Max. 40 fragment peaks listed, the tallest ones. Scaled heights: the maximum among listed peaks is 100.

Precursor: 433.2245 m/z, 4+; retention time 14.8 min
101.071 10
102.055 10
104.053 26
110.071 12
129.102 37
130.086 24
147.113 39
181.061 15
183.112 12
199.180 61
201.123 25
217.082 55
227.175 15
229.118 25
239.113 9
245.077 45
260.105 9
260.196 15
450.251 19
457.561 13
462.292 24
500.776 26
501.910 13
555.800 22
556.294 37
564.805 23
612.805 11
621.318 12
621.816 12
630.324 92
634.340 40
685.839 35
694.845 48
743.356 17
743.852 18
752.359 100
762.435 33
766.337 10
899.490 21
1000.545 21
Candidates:
#1 ILDEMQTHKGDTTLK, probability 0.99
Mods: none; Calculated mass: 1728.8716 Da; Backbone bonds with an ion: 11 of 14; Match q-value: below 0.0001
Identified fragments:
  752.359 y13^2+
  630.324 y11^2+
  199.180 a2
  217.082 int. DT
  694.845 y12^2+
  245.077 int. DE
  634.340 y6
  147.113 y1
  129.102 y1-H2O
  556.294 y10-NH3^2+
  685.839 y12-H2O^2+
  762.435 y7
  500.776 y9^2+
  104.053 immonium M
  229.118 int. LD
  201.123 int. LD-CO
  130.086 y1-NH3
  462.292 y4
  564.805 y10^2+
  555.800 y10-H2O^2+
  1000.545 y9
  899.490 y8
  450.251 y8^2+
  743.852 y13-NH3^2+
  743.356 y13-H2O^2+
  227.175 b2
  260.196 y2
  501.910 y13^3+
  621.816 y11-NH3^2+
  621.318 y11-H2O^2+
  110.071 immonium H
  101.071 immonium Q
  102.055 immonium E
  239.113 int. TH
  260.105 int. MQ

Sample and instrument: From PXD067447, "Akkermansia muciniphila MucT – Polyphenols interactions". Sample: Akkermansia muciniphila ATCC BAA-835. Conditions of this sample: strain: MucT (ATCC BAA-835); material: cells; medium: basal medium; treatment: vehicle control; time: 21 h. Protease used: trypsin. Instrument: Orbitrap Exploris 480; fragmentation: HCD.